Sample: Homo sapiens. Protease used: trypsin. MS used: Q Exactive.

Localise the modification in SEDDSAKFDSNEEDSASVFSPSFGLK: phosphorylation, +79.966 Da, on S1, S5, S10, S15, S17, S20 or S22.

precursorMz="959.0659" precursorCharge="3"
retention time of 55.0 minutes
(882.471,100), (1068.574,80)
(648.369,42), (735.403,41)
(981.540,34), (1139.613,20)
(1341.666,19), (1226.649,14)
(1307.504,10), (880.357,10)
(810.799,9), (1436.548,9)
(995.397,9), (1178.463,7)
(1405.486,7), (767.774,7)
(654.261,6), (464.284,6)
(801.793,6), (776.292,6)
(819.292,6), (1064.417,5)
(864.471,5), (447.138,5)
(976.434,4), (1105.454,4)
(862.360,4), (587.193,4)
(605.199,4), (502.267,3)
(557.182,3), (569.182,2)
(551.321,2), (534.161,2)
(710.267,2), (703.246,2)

It is on S10, making the peptide SEDDSAKFDS[Phospho]NEEDSASVFSPSFGLK. The ions b(6) at 605.199, b(8) at 880.357 and b(9) at 995.397 fit S10 and not S5. Take y(12) at 1226.649, y(13) at 1341.666 and b(12) at 1405.486: this evidence fits S10 and not S15. A modification at S10 accounts for y(10) at 1068.574, y(11) at 1139.613 and y(13) at 1341.666, whereas one at S17 does not.

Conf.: 98%
Peak identities: 464.284 = y(4) | 551.321 = y(5) +S | 648.369 = y(6) +P | 735.403 = y(7) +S | 882.471 = y(8) +F | 981.540 = y(9) +V | 1068.574 = y(10) +S | 1139.613 = y(11) +A | 1226.649 = y(12) +S | 1341.666 = y(13) +D | 447.138 = b(4) | 534.161 = b(5) +S | 605.199 = b(6) +A | 880.357 = b(8) +KF | 995.397 = b(9) +D | 1405.486 = b(12) +S[Phospho]NE | 703.246 = b(12)++ | 767.774 = b(13)++ +E | 864.471 = y(8)-H2O | 587.193 = b(6)-H2O | 862.360 = b(8)-H2O | 1064.417 = b(10)-H3PO4 | 1178.463 = b(11)-H3PO4 | 1307.504 = b(12)-H3PO4 | 654.261 = b(12)-H3PO4++ | 1436.548 = b(13)-H3PO4 | 776.292 = b(14)-H3PO4++ | 502.267 = int PSFGL